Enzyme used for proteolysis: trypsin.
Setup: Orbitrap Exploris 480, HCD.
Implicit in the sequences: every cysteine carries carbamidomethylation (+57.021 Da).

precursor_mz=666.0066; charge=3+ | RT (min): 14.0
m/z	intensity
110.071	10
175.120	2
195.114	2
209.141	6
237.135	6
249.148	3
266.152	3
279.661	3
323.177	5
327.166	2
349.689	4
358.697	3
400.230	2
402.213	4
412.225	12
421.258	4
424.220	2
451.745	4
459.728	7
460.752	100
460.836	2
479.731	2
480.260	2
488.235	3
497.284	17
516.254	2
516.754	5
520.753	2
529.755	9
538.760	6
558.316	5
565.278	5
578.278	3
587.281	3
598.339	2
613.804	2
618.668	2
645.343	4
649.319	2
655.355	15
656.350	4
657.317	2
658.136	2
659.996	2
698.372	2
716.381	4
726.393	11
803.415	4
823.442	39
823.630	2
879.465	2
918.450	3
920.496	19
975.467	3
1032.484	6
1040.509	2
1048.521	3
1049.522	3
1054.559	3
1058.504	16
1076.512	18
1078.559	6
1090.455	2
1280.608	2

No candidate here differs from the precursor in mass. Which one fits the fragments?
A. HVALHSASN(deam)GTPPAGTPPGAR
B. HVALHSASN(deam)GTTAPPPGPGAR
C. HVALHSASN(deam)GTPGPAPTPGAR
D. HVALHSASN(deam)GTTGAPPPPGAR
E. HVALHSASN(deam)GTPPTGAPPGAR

A = HVALHSASN(deam)GTPPAGTPPGAR.

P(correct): 99%
Ions assigned: 110.071 (immonium H) | 175.120 (y1) | 195.114 (internal PP) | 209.141 (a2) | 237.135 (b2) | 249.148 (y5++) | 266.152 (internal PPA) | 279.661 (b5++) | 323.177 (b6++) | 327.166 (internal PAGT) | 349.689 (b7-H2O++) | 358.697 (b7++) | 400.230 (y4) | 402.213 (b8++) | 412.225 (y9++) | 421.258 (b4) | 424.220 (internal PPAGT) | 451.745 (y10-H2O++) | 459.728 (b9++) | 460.752 (y10++) | 479.731 (b10-NH3++) | 480.260 (y5-NH3) | 488.235 (b10++) | 497.284 (y5) | 529.755 (b11-H2O++) | 538.760 (b11++) | 558.316 (b5) | 578.278 (b12-H2O++) | 587.281 (b12++) | 598.339 (y6) | 645.343 (b6) | 655.355 (y7) | 659.996 (prec-H2O+++) | 698.372 (b7-H2O) | 716.381 (b7) | 726.393 (y8) | 803.415 (b8) | 823.442 (y9) | 918.450 (b9) | 920.496 (y10) | 975.467 (b10) | 1048.521 (a11) | 1049.522 (a11 13C) | 1058.504 (b11-H2O) | 1076.512 (b11) | 1078.559 (y12) | 1280.608 (y14)